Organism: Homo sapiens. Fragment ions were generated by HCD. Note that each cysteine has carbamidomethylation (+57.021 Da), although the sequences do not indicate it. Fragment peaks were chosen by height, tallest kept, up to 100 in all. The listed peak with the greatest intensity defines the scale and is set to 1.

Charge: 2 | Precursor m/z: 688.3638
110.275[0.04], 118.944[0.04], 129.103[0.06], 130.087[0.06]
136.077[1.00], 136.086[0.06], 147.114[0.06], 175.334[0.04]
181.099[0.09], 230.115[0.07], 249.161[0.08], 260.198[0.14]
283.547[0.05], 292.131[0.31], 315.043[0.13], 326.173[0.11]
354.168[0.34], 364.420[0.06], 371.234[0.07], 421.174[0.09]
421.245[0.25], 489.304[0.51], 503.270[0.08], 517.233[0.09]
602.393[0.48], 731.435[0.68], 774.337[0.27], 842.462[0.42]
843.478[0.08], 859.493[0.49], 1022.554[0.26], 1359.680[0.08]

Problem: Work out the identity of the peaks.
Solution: 136.077 imm Y; 731.435 y6; 489.304 y4; 859.493 y7; 602.393 y5; 842.462 y7-NH3; 354.168 b3; 292.131 YQ internal; 774.337 b6; 1022.554 y8; 421.245 y7-H2O²⁺; 260.198 y2; 326.173 a3; 421.174 YQE internal; 517.233 b4; 503.270 y8-NH3²⁺; 371.234 y3-NH3; 230.115 TQ internal; 147.114 y1; 130.087 y1-NH3; 129.103 y1-H2O

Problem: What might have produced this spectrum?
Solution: [Gln->pyro-Glu]-QEIYQELTQLK
Match confidence: almost certain, 99%

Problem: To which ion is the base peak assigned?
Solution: m/z 136.077 = imm Y; the immonium ion of tyrosine.

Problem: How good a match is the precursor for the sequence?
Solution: The error is +7.2 ppm relative to the theoretical m/z of 688.3588.